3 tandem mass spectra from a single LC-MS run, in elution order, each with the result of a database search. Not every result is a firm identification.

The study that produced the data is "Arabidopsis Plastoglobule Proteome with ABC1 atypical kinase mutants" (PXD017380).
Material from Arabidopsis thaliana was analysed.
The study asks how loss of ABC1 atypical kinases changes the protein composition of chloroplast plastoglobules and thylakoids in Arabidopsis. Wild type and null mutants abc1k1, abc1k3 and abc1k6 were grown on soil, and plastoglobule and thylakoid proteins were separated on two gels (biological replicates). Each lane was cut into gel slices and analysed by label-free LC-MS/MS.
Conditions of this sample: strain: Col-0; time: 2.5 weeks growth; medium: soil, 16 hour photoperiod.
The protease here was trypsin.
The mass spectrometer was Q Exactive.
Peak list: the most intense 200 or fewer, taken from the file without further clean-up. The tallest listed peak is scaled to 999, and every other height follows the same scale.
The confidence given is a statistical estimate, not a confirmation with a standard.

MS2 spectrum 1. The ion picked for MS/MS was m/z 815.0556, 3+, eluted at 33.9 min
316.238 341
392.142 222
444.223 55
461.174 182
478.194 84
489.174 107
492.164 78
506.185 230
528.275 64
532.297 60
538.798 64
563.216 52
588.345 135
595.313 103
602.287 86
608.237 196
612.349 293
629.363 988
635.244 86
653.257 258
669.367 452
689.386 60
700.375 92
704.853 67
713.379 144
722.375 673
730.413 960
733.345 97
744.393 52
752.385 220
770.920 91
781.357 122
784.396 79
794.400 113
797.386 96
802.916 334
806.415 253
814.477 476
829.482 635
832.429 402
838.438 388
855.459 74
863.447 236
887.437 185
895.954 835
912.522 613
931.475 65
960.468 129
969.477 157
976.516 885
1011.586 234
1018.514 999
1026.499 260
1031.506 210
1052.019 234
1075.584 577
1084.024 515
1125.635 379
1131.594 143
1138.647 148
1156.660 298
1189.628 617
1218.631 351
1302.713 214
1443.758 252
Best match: FEDNFDATSNLNVM(+57.02)VTPTDKK - possible, 60%; or FEDNFDATSNLNVMVTPTDK(+57.02)K - unlikely, 10%
The site of the modification is ambiguous.
Identified fragments under the best match: y5 at 588.35, y6 at 689.39, y8 at 976.52, y9 at 1075.58, y10 at 1189.63, y10 2+ at 595.31, y11 at 1302.71, y13 2+ at 752.39, y14 2+ at 802.92, y15 2+ at 838.44, y16 2+ at 895.95, y17 2+ at 969.48, y18 2+ at 1026.50, y19 2+ at 1084.02, b3 at 392.14, b4 at 506.19, b5 at 653.26, y12-NH3 2+ at 700.38, y14-NH3 2+ at 794.40, y16-NH3 2+ at 887.44, y17-H2O 2+ at 960.47, b5-H2O at 635.24, a4 at 478.19

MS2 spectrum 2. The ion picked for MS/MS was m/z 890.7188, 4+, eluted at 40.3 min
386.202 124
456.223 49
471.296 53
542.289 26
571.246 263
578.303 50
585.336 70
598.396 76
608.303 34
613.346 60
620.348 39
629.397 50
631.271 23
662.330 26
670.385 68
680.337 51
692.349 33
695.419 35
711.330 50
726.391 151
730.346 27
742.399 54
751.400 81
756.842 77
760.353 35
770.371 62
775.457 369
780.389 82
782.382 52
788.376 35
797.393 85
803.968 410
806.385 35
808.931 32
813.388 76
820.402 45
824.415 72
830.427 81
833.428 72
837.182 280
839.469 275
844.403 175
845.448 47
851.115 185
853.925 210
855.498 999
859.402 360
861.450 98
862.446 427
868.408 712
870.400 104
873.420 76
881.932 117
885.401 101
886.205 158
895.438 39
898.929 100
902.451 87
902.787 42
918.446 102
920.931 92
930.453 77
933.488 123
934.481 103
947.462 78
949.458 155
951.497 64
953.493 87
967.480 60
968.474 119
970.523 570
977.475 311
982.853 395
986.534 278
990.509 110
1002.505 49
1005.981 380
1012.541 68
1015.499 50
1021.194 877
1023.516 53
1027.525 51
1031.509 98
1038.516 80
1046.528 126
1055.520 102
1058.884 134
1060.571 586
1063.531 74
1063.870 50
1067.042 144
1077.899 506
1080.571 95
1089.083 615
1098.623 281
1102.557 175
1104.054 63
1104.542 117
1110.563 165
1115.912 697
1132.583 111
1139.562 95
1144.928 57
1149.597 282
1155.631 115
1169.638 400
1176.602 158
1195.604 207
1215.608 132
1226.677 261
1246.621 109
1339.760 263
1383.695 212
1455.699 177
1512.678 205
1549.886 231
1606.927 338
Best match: ITNGLDFEDKLH(+57.02)PGGPFDPLGLAKDPEQGALLK - unlikely, 25%; or ITNGLDFEDK(+57.02)LHPGGPFDPLGLAKDPEQGALLK - unlikely, 15%; or ITNGLDFEDKLHPGGPFD(+57.02)PLGLAKDPEQGALLK - unlikely, 15%
The site of the modification is ambiguous.
Identified fragments under the best match: y6 at 629.40, y8 at 855.50, y9 at 970.52, y10 at 1098.62, y11 at 1169.64, y11 2+ at 585.34, y13 at 1339.76, y13 2+ at 670.39, y15 at 1549.89, y15 2+ at 775.46, y21 2+ at 1060.57, y27 3+ at 982.85, y28 3+ at 1021.19, y29 3+ at 1058.88, y30 3+ at 1077.90, y31 3+ at 1115.91, y31 4+ at 837.18, y32 3+ at 1149.60, y32 4+ at 862.45, b4 at 386.20, b11 at 1246.62, b18 2+ at 1005.98, b21 2+ at 1139.56, b25 3+ at 902.45, y9-NH3 at 953.49, b20-NH3 2+ at 1102.56, parent-H2O 4+ at 886.21, internal PGGPF at 456.22, b25 3+ M+1 at 902.79

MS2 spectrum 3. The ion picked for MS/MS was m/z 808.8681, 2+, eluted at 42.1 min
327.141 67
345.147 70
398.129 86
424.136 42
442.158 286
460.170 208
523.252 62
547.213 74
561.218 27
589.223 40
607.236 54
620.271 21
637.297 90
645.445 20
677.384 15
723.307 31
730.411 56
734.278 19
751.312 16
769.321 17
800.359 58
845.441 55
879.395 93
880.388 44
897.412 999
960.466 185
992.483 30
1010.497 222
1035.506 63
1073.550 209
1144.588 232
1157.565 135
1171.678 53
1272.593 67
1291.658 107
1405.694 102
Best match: (+27.99)-TNTDFLPYNGDGFK - likely, 80%
Identified fragments: y5 at 523.25, y6 at 637.30, y7 at 800.36, y8 at 897.41, y9 at 1010.50, y10 at 1157.57, y11 at 1272.59, b4 at 460.17, b5 at 607.24, y6-NH3 at 620.27, y8-H2O at 879.40, y8-NH3 at 880.39, y9-H2O at 992.48, b4-H2O at 442.16, b5-H2O at 589.22, internal PYNGD at 547.21